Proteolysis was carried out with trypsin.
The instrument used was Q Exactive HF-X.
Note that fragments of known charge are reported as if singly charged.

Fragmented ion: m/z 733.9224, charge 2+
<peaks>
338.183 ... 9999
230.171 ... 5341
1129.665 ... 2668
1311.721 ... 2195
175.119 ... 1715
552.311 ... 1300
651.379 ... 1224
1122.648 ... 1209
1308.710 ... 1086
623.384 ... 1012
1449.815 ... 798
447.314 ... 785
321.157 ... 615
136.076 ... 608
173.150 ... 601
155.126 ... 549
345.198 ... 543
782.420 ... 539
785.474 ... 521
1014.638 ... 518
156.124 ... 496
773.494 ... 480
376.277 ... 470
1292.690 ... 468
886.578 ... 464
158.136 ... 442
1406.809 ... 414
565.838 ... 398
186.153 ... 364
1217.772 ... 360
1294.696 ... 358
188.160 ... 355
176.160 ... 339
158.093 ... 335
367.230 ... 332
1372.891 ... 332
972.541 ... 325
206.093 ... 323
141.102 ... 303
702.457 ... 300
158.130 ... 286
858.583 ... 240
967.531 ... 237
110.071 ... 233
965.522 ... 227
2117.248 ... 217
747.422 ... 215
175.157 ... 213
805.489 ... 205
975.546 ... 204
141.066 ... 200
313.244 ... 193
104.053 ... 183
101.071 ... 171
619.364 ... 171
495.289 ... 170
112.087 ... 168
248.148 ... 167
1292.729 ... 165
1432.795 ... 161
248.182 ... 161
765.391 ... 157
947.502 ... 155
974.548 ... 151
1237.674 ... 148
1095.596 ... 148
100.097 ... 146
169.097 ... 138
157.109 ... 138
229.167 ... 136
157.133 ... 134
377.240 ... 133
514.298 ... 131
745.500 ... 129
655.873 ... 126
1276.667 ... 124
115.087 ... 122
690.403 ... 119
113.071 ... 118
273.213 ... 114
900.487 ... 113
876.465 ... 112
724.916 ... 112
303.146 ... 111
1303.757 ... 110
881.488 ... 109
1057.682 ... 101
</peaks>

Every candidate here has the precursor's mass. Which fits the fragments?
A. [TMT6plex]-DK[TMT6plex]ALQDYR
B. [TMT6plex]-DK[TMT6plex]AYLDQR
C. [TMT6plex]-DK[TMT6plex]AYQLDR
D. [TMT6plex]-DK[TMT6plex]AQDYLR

A, which is [TMT6plex]-DK[TMT6plex]ALQDYR. The counts of b and y ions that match are 11 for A, 7 for B, 7 for C and 7 for D.

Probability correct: 99%
Ion assignments: 338.18 (y2), 230.17 (cleaved tag), 1129.67 (b6), 175.12 (y1), 1122.65 (y7), 321.16 (y2-NH3), 136.08 (imm Y), 345.20 (b1), 1014.64 (b5), 773.49 (b3), 886.58 (b4), 158.09 (y1-NH3), 702.46 (b2), 858.58 (a4), 101.07 (imm Q), 112.09 (imm R-NH3), 1292.73 (b7), 765.39 (y6), 157.11 (y1-H2O), 745.50 (a3), 724.92 (p-H2O²⁺)